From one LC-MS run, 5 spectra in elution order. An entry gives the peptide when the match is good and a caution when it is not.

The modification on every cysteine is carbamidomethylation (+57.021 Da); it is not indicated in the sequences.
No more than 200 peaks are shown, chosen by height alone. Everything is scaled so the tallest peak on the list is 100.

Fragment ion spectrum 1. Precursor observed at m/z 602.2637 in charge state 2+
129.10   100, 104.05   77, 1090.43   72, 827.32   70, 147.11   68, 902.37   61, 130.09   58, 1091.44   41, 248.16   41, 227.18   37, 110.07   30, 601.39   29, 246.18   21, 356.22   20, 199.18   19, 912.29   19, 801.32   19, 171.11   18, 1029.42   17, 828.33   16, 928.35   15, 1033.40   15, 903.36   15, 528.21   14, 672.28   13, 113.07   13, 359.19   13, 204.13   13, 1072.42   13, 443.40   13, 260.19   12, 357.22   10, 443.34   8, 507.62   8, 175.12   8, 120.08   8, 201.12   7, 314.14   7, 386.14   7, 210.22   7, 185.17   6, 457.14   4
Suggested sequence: LGMTETGDETK with a sodium ion in place of a proton (+21.982 Da); the site is not settled, probability 90%
Fragment matches: immonium M (104.05), y1-H2O (129.10), y1-NH3 (130.09), y1 (147.11), b2 (171.11), y2 (248.16), y3-H2O (359.19), y6 (672.28), y7 (801.32), b8 (827.32), y8 (902.37), y9 (1033.40), y10-H2O (1072.42), y10 (1090.43)

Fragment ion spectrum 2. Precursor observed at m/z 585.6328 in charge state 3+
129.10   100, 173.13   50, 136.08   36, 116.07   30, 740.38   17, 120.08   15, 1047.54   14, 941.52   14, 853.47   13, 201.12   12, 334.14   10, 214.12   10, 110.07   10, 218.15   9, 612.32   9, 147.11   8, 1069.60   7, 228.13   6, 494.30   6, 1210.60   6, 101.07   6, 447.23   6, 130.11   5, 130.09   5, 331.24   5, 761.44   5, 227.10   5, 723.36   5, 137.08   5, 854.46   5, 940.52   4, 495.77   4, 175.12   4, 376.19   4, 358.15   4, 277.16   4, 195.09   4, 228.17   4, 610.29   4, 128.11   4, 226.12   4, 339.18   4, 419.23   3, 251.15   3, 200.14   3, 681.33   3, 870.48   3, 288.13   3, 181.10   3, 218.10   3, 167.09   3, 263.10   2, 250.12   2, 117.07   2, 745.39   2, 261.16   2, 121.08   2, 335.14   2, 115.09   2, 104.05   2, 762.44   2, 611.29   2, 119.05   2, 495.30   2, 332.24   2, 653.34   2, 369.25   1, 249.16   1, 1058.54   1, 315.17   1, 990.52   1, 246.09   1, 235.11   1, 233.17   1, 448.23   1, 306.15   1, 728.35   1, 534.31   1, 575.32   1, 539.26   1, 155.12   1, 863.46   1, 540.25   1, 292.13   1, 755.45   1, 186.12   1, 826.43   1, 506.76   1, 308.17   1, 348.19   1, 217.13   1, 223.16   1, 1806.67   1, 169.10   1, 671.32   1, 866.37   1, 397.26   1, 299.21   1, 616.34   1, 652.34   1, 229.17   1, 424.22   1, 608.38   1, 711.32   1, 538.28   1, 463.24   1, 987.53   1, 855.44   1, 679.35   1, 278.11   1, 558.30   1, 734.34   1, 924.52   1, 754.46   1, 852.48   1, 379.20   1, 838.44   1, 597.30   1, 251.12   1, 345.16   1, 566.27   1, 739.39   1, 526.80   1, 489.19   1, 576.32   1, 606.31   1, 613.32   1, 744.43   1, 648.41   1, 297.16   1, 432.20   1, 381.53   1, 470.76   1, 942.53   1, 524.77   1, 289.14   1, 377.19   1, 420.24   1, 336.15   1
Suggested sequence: SIVNMYGHLQGH(ox)VQR, probability 70%
Fragment matches: immonium Q (101.07), immonium M (104.05), immonium H (110.07), immonium Y (136.08), immonium Y M+1 (137.08), a2 (173.13), y1 (175.12), b2 (201.12), internal-GHL (308.17), internal-VNM (345.16), internal-YGH (358.15), internal-MYGH (489.19), y8²⁺ (495.77), y4-NH3 (538.28), y10-NH3²⁺ (597.30), y5 (612.32), y5 M+1 (613.32), y11²⁺ (671.32), y6-NH3 (723.36), y12²⁺ (728.35), y6 (740.38), y7 (853.47), y8 (990.52), y9 (1047.54), y10 (1210.60)

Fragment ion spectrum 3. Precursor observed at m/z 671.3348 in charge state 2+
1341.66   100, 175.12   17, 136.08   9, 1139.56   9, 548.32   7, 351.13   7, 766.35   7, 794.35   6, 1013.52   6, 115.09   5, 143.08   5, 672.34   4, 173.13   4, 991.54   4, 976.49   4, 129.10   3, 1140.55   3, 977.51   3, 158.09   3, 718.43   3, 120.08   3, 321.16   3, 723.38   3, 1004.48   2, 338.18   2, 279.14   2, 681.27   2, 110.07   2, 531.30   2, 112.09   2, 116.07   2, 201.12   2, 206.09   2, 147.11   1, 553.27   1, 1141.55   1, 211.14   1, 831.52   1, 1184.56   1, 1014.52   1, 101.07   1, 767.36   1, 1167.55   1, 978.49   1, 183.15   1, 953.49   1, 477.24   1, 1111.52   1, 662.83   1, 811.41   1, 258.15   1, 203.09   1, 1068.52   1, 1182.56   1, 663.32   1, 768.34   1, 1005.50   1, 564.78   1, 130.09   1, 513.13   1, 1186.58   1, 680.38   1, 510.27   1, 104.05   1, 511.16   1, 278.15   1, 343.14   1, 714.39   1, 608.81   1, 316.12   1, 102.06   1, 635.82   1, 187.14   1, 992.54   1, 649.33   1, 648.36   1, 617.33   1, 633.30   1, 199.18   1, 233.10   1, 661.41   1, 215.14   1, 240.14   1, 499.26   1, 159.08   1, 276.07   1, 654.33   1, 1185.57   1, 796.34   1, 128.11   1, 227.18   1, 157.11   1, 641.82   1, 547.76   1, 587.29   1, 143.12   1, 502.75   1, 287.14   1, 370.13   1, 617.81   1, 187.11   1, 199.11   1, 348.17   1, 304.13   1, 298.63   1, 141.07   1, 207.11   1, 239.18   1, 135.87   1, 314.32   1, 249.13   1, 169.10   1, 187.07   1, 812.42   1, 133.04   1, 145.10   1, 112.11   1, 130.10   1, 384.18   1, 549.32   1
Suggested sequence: AAADCIGIPLYR with a sodium ion in place of a proton (+21.982 Da); the site is not settled, probability 90%
Fragment matches: immonium R-NH3 (112.09), a2 (115.09), immonium C(cam) (133.04), immonium Y (136.08), b2 (143.08), y1-H2O (157.11), y1-NH3 (158.09), y1 (175.12), y2-NH3 (321.16), y2 (338.18), b4 (351.13), b5 (511.16), y4-NH3 (531.30), y4 (548.32), y4 M+1 (549.32), y9²⁺ (564.78), y11²⁺ (635.82), y5 (661.41), b7 (681.27), y6 (718.43), a8 (766.35), a8 M+1 (767.36), b8 (794.35), y7 (831.52), a10 (976.49), y8 (991.54), y8 M+1 (992.54), b10 (1004.48), y9-NH3 (1111.52), a11 (1139.56), a11 M+1 (1140.55), a11 M+2 (1141.55), b11 (1167.55), y10-NH3 (1182.56), p (1341.66)

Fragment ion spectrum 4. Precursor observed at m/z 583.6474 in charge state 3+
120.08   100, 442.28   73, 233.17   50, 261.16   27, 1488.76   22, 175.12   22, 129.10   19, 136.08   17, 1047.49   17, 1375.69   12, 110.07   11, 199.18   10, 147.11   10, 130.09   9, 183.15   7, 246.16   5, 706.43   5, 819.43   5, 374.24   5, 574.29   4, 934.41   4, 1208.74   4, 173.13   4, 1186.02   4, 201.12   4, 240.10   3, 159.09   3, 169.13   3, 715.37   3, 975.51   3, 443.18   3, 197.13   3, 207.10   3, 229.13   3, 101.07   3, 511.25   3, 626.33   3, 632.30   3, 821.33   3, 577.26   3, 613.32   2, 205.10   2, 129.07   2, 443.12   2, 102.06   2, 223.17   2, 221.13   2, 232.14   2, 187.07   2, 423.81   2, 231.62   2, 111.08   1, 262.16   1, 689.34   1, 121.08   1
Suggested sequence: LFILDEPLAGTDPVAR with a sodium ion in place of a proton (+21.982 Da); the site is not settled, probability 40%
Fragment matches: internal-AG-CO (101.07), immonium F (120.08), immonium F M+1 (121.08), internal-AG (129.07), internal-PV-CO (169.13), y1 (175.12), internal-PV (197.13), y2-NH3 (229.13), a2 (233.17), y2 (246.16), b2 (261.16), b2 M+1 (262.16), b3 (374.24), y4 (442.28), y11²⁺ (574.29), y7 (715.37), y13 (1375.69), y14 (1488.76)

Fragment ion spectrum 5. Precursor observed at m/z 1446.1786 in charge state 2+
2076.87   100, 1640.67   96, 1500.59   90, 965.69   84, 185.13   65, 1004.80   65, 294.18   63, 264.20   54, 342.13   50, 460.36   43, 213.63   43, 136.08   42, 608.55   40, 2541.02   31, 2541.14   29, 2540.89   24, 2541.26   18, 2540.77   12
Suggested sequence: ALAEGATPEDTACIEELLTTMDTYFK with an M+1 precursor, probability 35%
Fragment matches: immonium Y (136.08), b2 (185.13), y2 (294.18)

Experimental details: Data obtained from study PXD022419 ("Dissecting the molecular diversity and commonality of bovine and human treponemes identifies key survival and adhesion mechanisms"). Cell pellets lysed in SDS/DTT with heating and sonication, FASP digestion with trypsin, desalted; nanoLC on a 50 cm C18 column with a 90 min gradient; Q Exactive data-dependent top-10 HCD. Sample details: material: cell pellet. For digestion, trypsin was used. Recorded on Q Exactive.